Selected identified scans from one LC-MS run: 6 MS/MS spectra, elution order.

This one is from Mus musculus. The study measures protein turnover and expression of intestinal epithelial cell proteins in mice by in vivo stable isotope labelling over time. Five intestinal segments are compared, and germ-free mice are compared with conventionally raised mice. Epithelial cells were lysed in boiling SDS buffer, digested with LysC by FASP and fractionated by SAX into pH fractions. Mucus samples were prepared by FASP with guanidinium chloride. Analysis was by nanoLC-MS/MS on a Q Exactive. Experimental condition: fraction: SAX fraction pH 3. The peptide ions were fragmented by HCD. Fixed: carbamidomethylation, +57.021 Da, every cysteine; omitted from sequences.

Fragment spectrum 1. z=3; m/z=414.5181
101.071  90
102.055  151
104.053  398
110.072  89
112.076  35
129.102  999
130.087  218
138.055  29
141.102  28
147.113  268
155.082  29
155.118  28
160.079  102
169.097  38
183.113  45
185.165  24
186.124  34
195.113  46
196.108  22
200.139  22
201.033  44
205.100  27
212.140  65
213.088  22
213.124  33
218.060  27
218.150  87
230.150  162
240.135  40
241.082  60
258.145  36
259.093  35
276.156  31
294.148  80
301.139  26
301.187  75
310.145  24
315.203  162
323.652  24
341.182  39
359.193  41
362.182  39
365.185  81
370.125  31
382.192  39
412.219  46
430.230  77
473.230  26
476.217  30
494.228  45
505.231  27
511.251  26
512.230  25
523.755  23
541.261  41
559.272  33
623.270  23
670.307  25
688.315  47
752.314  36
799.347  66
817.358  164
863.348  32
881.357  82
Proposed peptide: MTKEEEEAM[+15.9949]K
Est. probability: 99%
Explained peaks:
101.071  90 ?
102.055  151 immonium E
104.053  398 immonium M
110.072  89 ?
112.076  35 ?
129.102  999 y_1-18
130.087  218 y_1-17
138.055  29 ?
141.102  28 ?
147.113  268 y_1
155.082  29 ?
155.118  28 ?
160.079  102 ?
169.097  38 ?
183.113  45 ?
185.165  24 ?
186.124  34 ?
195.113  46 ?
196.108  22 ?
200.139  22 ?
201.033  44 ?
205.100  27 a_2
212.140  65 ?
213.088  22 ?
213.124  33 ?
218.060  27 ?
218.150  87 ?
230.150  162 y_2-64
240.135  40 ?
241.082  60 ?
258.145  36 ?
259.093  35 ?
276.156  31 ?
294.148  80 y_2
301.139  26 b_5-18^2
301.187  75 y_3-64
310.145  24 b_5^2
315.203  162 ?
323.652  24 ?
341.182  39 int TKE-18
359.193  41 int TKE
362.182  39 ?
365.185  81 y_3
370.125  31 ?
382.192  39 ?
412.219  46 ?
430.230  77 y_4-64
473.230  26 y_8-64^2
476.217  30 y_4-18
494.228  45 y_4
505.231  27 y_8^2
511.251  26 ?
512.230  25 ?
523.755  23 ?
541.261  41 ?
559.272  33 y_5-64
623.270  23 y_5
670.307  25 ?
688.315  47 y_6-64
752.314  36 y_6
799.347  66 ?
817.358  164 y_7-64
863.348  32 y_7-18
881.357  82 y_7

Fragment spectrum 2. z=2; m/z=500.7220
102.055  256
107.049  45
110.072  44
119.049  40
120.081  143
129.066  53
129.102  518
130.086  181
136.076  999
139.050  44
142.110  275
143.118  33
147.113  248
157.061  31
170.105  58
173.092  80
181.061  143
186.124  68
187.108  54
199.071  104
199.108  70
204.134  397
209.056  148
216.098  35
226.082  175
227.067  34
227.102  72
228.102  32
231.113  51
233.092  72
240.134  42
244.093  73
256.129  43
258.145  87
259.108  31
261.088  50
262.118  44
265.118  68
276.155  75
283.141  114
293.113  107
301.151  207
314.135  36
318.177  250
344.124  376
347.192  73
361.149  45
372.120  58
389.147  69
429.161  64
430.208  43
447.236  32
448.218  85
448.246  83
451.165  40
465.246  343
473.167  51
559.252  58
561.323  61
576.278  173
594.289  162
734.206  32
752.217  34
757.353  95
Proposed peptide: ENYEFNGK
Est. probability: 99%
Explained peaks:
102.055  256 a_1
107.049  45 ?
110.072  44 ?
119.049  40 ?
120.081  143 immonium F
129.066  53 ?
129.102  518 y_1-18
130.086  181 y_1-17
136.076  999 immonium Y
139.050  44 ?
142.110  275 ?
143.118  33 ?
147.113  248 y_1
157.061  31 ?
170.105  58 ?
173.092  80 ?
181.061  143 ?
186.124  68 y_2-18
187.108  54 y_2-17
199.071  104 ?
199.108  70 ?
204.134  397 y_2
209.056  148 ?
216.098  35 a_2
226.082  175 b_2-18
227.067  34 b_2-17
227.102  72 ?
228.102  32 ?
231.113  51 ?
233.092  72 ?
240.134  42 ?
244.093  73 b_2
256.129  43 ?
258.145  87 ?
259.108  31 ?
261.088  50 ?
262.118  44 int FN
265.118  68 int YE-28
276.155  75 ?
283.141  114 ?
293.113  107 int YE
301.151  207 y_3-17
314.135  36 ?
318.177  250 y_3
344.124  376 ?
347.192  73 ?
361.149  45 ?
372.120  58 ?
389.147  69 b_3-18
429.161  64 ?
430.208  43 ?
447.236  32 y_4-18
448.218  85 y_4-17
448.246  83 ?
451.165  40 ?
465.246  343 y_4
473.167  51 ?
559.252  58 ?
561.323  61 ?
576.278  173 y_5-18
594.289  162 y_5
734.206  32 ?
752.217  34 ?
757.353  95 y_6

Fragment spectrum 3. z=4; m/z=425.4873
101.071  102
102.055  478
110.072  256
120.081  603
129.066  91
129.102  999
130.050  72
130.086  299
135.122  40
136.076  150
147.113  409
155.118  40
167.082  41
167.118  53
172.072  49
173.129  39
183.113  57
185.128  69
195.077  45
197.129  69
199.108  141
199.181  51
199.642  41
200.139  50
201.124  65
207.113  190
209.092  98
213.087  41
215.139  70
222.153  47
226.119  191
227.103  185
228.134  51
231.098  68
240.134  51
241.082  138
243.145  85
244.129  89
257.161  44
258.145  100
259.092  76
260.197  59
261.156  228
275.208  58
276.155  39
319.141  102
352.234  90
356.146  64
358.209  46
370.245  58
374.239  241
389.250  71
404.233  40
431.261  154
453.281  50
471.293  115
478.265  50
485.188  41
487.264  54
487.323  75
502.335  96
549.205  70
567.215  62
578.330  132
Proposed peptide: GAKLTPEEEEILNKK
Est. probability: 85%
Close rivals: KGAKLTPEEEEILNK [5%]
Explained peaks (first sequence):
101.071  102 a_2
102.055  478 immonium E
110.072  256 ?
120.081  603 b_3-18^2
129.066  91 b_2
129.102  999 y_1-18
130.050  72 ?
130.086  299 y_1-17
135.122  40 ?
136.076  150 ?
147.113  409 y_1
155.118  40 ?
167.082  41 ?
167.118  53 ?
172.072  49 ?
173.129  39 ?
183.113  57 ?
185.128  69 ?
195.077  45 ?
197.129  69 ?
199.108  141 ?
199.181  51 ?
199.642  41 ?
200.139  50 ?
201.124  65 ?
207.113  190 ?
209.092  98 ?
213.087  41 ?
215.139  70 ?
222.153  47 ?
226.119  191 ?
227.103  185 ?
228.134  51 ?
231.098  68 ?
240.134  51 b_3-17
241.082  138 ?
243.145  85 ?
244.129  89 ?
257.161  44 b_3
258.145  100 ?
259.092  76 ?
260.197  59 ?
261.156  228 ?
275.208  58 y_2
276.155  39 ?
319.141  102 ?
352.234  90 b_4-18
356.146  64 int PEE
358.209  46 ?
370.245  58 b_4
374.239  241 ?
389.250  71 y_3
404.233  40 ?
431.261  154 ?
453.281  50 b_5-18
471.293  115 b_5
478.265  50 ?
485.188  41 int PEEE
487.264  54 ?
487.323  75 ?
502.335  96 y_4
549.205  70 ?
567.215  62 ?
578.330  132 ?

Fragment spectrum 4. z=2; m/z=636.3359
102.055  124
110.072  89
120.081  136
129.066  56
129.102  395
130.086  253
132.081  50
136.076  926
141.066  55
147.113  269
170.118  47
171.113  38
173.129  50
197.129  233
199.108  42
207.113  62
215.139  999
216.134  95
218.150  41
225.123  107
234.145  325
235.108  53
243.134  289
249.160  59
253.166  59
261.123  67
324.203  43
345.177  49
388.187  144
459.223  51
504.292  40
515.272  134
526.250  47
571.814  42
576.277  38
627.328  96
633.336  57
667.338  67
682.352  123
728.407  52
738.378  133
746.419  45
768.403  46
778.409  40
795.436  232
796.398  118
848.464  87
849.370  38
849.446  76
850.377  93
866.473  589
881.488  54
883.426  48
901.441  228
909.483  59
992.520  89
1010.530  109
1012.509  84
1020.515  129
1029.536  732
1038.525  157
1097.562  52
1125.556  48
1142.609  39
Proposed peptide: ELYALRYESK
Est. probability: 99%
Explained peaks:
102.055  124 a_1
110.072  89 ?
120.081  136 ?
129.066  56 ?
129.102  395 y_1-18
130.086  253 y_1-17
132.081  50 ?
136.076  926 immonium Y
141.066  55 ?
147.113  269 y_1
170.118  47 ?
171.113  38 ?
173.129  50 ?
197.129  233 ?
199.108  42 ?
207.113  62 int YA-28
215.139  999 a_2
216.134  95 y_2-18
218.150  41 ?
225.123  107 b_2-18
234.145  325 y_2
235.108  53 int YA
243.134  289 b_2
249.160  59 ?
253.166  59 ?
261.123  67 ?
324.203  43 ?
345.177  49 y_3-18
388.187  144 b_3-18
459.223  51 b_4-18
504.292  40 int YALR
515.272  134 y_8^2
526.250  47 y_4
571.814  42 y_9^2
576.277  38 ?
627.328  96 parent-18^2
633.336  57 ?
667.338  67 ?
682.352  123 y_5
728.407  52 b_6-18
738.378  133 ?
746.419  45 b_6
768.403  46 ?
778.409  40 y_6-17
795.436  232 y_6
796.398  118 ?
848.464  87 y_7-18
849.370  38 ?
849.446  76 y_7-17
850.377  93 ?
866.473  589 y_7
881.488  54 a_7
883.426  48 ?
901.441  228 ?
909.483  59 b_7
992.520  89 ?
1010.530  109 a_8
1012.509  84 y_8-17
1020.515  129 b_8-18
1029.536  732 y_8
1038.525  157 b_8
1097.562  52 a_9
1125.556  48 b_9
1142.609  39 ?

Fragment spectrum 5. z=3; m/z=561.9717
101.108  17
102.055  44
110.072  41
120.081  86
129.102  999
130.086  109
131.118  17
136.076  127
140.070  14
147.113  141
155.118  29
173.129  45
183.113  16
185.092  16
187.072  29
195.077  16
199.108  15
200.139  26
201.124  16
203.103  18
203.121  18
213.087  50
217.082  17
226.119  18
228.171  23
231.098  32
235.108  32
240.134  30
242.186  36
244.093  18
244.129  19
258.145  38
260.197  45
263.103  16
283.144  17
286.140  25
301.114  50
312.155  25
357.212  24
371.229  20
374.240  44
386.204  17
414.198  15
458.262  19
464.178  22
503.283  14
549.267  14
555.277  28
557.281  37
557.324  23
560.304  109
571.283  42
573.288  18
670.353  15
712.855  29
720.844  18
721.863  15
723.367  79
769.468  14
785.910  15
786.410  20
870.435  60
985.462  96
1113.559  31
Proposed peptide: IKETVKDFYGENIK
Est. probability: 99%
Explained peaks:
101.108  17 immonium K
102.055  44 immonium E
110.072  41 ?
120.081  86 immonium F
129.102  999 y_1-18
130.086  109 y_1-17
131.118  17 ?
136.076  127 immonium Y
140.070  14 ?
147.113  141 y_1
155.118  29 ?
173.129  45 ?
183.113  16 ?
185.092  16 ?
187.072  29 ?
195.077  16 ?
199.108  15 ?
200.139  26 ?
201.124  16 ?
203.103  18 ?
203.121  18 ?
213.087  50 ?
217.082  17 ?
226.119  18 ?
228.171  23 ?
231.098  32 ?
235.108  32 ?
240.134  30 ?
242.186  36 b_2
244.093  18 ?
244.129  19 ?
258.145  38 ?
260.197  45 y_2
263.103  16 ?
283.144  17 ?
286.140  25 ?
301.114  50 int GEN
312.155  25 ?
357.212  24 y_3-17
371.229  20 b_3
374.240  44 y_3
386.204  17 ?
414.198  15 int GENI
458.262  19 int KETV
464.178  22 int YGEN
503.283  14 y_4
549.267  14 ?
555.277  28 ?
557.281  37 y_9^2
557.324  23 ?
560.304  109 y_5
571.283  42 ?
573.288  18 ?
670.353  15 ?
712.855  29 b_12^2
720.844  18 ?
721.863  15 y_12^2
723.367  79 y_6
769.468  14 ?
785.910  15 y_13^2
786.410  20 y_13^2 13C
870.435  60 y_7
985.462  96 y_8
1113.559  31 y_9

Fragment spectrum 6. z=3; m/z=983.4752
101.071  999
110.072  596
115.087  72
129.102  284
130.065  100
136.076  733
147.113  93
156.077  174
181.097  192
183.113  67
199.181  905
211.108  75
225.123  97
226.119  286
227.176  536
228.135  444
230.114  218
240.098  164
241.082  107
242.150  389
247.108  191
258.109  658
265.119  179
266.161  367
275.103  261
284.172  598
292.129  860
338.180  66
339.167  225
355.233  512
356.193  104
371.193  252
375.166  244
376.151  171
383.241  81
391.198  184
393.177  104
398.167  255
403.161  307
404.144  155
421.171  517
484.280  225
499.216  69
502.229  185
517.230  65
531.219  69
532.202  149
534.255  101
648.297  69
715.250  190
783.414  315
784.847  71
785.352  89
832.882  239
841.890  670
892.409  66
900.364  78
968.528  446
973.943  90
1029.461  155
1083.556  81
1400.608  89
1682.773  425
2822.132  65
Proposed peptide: ILQEYQVQYTPQGDSDDGKGNQTVHK
Est. probability: 90%
Explained peaks:
101.071  999 immonium Q
110.072  596 immonium H
115.087  72 ?
129.102  284 y_1-18
130.065  100 ?
136.076  733 immonium Y
147.113  93 y_1
156.077  174 ?
181.097  192 ?
183.113  67 ?
199.181  905 a_2
211.108  75 ?
225.123  97 ?
226.119  286 int PQ
227.176  536 b_2
228.135  444 int QV
230.114  218 int QT
240.098  164 int QE-18
241.082  107 ?
242.150  389 int LQ
247.108  191 int YT-18
258.109  658 int QE
265.119  179 int YT
266.161  367 y_2-18
275.103  261 ?
284.172  598 y_2
292.129  860 int YQ
338.180  66 int TVH
339.167  225 ?
355.233  512 b_3
356.193  104 int QVQ
371.193  252 int LQE
375.166  244 int QYT-18
376.151  171 ?
383.241  81 y_3
391.198  184 int YQV
393.177  104 int QYT
398.167  255 int PQGD
403.161  307 int QEY-18
404.144  155 ?
421.171  517 int QEY
484.280  225 b_4
499.216  69 ?
502.229  185 ?
517.230  65 ?
531.219  69 ?
532.202  149 ?
534.255  101 int LQEY
648.297  69 ?
715.250  190 ?
783.414  315 y_7
784.847  71 y_15-17^2
785.352  89 y_15-17^2 13C
832.882  239 y_16-18^2
841.890  670 y_16^2
892.409  66 y_17^2
900.364  78 ?
968.528  446 y_9
973.943  90 y_18^2
1029.461  155 y_19-17^2
1083.556  81 y_10
1400.608  89 ?
1682.773  425 y_16
2822.132  65 ?